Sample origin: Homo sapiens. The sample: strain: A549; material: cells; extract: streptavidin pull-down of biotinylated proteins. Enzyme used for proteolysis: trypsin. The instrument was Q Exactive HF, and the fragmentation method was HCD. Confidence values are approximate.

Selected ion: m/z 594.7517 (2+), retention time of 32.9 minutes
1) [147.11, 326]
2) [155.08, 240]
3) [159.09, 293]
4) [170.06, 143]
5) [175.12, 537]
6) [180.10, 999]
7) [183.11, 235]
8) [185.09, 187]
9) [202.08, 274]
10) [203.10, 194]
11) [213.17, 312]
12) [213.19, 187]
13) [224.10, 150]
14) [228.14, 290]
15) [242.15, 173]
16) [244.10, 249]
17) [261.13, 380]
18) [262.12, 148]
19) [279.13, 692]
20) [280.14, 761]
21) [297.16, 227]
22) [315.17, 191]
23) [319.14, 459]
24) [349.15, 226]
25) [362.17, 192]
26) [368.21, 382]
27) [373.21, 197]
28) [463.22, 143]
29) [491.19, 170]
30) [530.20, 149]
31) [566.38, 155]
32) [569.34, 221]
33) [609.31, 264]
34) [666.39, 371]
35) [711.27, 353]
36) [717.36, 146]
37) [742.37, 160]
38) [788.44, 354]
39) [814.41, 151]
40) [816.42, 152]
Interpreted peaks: y2 +HY = 319.14; y4 +GD = 491.19; y6 +GY = 711.27; b2 +IN = 228.14; b3 +S = 315.17; b3-H2O = 297.16
Suggested sequence: INSYGYGDHY
Est. probability: 0.80
Neutral mass: 1187.489 Da